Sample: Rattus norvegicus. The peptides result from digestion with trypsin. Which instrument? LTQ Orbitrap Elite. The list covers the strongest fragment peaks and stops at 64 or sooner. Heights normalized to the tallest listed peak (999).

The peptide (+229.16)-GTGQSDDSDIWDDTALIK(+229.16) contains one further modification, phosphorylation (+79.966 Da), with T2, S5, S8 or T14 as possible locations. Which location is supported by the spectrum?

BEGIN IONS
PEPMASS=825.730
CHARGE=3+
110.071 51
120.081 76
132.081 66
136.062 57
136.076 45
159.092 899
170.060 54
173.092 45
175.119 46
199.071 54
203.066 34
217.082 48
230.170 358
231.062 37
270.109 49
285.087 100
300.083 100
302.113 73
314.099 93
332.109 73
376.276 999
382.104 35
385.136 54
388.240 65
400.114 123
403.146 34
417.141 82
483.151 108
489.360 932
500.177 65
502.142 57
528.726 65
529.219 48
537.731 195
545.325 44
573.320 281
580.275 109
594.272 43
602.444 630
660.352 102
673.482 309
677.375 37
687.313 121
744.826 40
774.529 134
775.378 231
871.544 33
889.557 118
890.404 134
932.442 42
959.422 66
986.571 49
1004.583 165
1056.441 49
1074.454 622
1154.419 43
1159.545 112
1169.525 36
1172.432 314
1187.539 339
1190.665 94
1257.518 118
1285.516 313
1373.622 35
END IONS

The site is S8: (+229.16)-GTGQSDDS(+79.97)DIWDDTALIK(+229.16). The observation of b5+ at 660.352, b6+ at 775.378 and b7+ at 890.404 is consistent with S8 and inconsistent with S5. The ion evidence from b4+ at 573.320, b6+ at 775.378 and b7+ at 890.404 matches a modified S8 and not a modification on T2. y7+ at 1004.583, b9+ at 1172.432 and b10+ at 1285.516 can be explained by S8 but not by T14.

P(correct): 99%
Ions assigned: {"376.276": "y1+", "489.360": "y2+", "602.444": "y3+", "673.482": "y4+", "774.529": "y5+", "889.557": "y6+", "1004.583": "y7+", "1190.665": "y8+", "388.240": "b2+", "573.320": "b4+", "660.352": "b5+", "775.378": "b6+", "890.404": "b7+", "1172.432": "b9+", "1285.516": "b10+", "871.544": "y6-H2O+", "986.571": "y7-H2O+", "959.422": "b8-H3PO4+", "1074.454": "b9-H3PO4+", "1154.419": "b9-H2O+", "1187.539": "b10-H3PO4+", "1373.622": "b11-H3PO4+", "545.325": "a4+", "1257.518": "a10+", "173.092": "int. TA", "199.071": "int. DT-H2O", "203.066": "int. SD", "217.082": "int. DT", "231.062": "int. DD", "302.113": "int. WD", "314.099": "int. DDT-H2O", "332.109": "int. DDT", "403.146": "int. DDTA", "417.141": "int. WDD", "159.092": "imm(W)", "230.170": "intact tag"}